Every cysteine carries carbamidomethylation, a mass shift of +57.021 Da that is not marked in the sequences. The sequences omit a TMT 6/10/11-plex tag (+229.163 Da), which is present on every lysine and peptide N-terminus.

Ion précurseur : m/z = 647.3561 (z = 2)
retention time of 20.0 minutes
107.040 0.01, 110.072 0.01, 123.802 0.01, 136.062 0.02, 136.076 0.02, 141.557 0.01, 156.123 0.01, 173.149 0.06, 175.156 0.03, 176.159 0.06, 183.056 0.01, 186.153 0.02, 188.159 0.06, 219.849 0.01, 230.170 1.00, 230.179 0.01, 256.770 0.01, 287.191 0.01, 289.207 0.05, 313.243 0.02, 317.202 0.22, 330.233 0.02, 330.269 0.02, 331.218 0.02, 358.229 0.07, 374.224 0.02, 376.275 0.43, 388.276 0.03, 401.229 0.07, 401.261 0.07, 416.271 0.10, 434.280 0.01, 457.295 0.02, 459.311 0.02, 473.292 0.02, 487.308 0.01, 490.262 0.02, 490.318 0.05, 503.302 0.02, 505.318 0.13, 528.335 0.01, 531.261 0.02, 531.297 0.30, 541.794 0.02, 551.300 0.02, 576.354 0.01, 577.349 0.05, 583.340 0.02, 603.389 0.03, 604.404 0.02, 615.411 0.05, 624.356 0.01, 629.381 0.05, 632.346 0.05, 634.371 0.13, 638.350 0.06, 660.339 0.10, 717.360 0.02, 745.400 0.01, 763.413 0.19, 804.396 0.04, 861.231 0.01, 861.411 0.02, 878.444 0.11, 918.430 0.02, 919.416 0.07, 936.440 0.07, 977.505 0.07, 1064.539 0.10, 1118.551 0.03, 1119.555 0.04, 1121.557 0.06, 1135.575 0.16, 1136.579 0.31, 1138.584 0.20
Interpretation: SVDEGSNK
Reliability: 99%
Also possible: n/a
Calculated mass: 1292.6978 Da
Mass error: -0.1 ppm
Intensity explained: 59%
Backbone bonds with an ion: 7 of 7
Protein match: RCR-type E3 ubiquitin transferase (Mycbp2, A0A8I6A2N3)
Species: Rattus norvegicus
Stretches of unproven order: none
Labelled peaks:
230.170 intact tag
376.275 y_1
531.297 b_3
317.202 b_1
763.413 y_5
634.371 y_4
878.444 y_6
416.271 b_2
660.339 b_4
977.505 y_7
638.350 parent-H2O++
490.318 y_2
577.349 y_3
289.207 a_1
632.346 a_4
804.396 b_6
388.276 a_2
473.292 y_2-NH3
918.430 b_7
717.360 b_5
503.302 a_3
861.411 y_6-NH3
745.400 y_5-H2O

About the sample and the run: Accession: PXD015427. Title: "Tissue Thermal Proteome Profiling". The sample under study is from Rattus norvegicus. Digest: trypsin. Acquired on Q Exactive with HCD.